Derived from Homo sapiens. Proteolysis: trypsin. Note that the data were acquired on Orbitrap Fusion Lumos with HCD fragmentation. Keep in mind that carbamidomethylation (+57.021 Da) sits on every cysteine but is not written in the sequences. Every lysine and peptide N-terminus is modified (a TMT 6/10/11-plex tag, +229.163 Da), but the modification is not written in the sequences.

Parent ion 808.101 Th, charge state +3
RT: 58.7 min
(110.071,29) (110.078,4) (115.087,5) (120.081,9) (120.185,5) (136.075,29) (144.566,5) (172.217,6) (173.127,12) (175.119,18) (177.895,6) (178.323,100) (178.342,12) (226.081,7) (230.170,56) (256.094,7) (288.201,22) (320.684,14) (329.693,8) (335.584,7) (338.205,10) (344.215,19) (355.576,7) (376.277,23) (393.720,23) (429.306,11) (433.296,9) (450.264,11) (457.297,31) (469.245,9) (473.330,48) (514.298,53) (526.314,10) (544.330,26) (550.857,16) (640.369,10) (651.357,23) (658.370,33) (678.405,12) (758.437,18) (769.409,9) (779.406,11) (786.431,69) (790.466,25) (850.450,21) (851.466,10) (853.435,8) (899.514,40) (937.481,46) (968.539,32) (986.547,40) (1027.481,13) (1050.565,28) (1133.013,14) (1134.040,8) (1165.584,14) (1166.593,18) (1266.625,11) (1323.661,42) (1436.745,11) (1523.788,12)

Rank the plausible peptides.
NISNQLSIGTDISAQHPELR
Certainty: very strong, 99%
Lower-ranked matches: n/a

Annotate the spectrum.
[(110.071, "H immonium"), (175.119, "y1"), (230.170, "tag ion"), (288.201, "y2"), (344.215, "b1"), (429.306, "a2"), (457.297, "b2"), (469.245, "y8(2+)"), (514.298, "y4"), (526.314, "b3-H2O"), (544.330, "b3"), (640.369, "b4-H2O"), (651.357, "y5"), (658.370, "b4"), (758.437, "a5"), (769.409, "b5-NH3"), (779.406, "y6"), (786.431, "b5"), (850.450, "y7"), (899.514, "b6"), (937.481, "y8"), (968.539, "b7-H2O"), (986.547, "b7"), (1050.565, "y9"), (1165.584, "y10"), (1166.593, "y10 isotope"), (1266.625, "y11"), (1323.661, "y12"), (1436.745, "y13"), (1523.788, "y14")]

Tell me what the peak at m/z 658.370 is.
That peak, m/z 658.370, is b4: the first 4 residues (NISN), charge 1+.